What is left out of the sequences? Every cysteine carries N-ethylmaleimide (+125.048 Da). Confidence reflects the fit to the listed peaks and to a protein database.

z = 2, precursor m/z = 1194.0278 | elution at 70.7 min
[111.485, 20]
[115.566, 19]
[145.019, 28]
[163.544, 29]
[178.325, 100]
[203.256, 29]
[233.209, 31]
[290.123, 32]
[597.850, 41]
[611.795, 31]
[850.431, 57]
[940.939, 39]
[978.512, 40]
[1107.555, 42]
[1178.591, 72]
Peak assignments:
* 850.431 = y7
* 978.512 = y9
* 1107.555 = y10
* 1178.591 = y11
Best match: EWNFDGSSTGQAEGANSDVFLR
Match probability: 0.60

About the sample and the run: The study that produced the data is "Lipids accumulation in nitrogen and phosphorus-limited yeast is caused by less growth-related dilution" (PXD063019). The study covers Yarrowia lipolytica and Rhodotorula toruloides. Conditions of this sample: strain: IFO0880; material: cells; method: label-free data-dependent acquisition, Orbitrap Fusion Lumos. Cleaved with trypsin. Acquired with HCD fragmentation.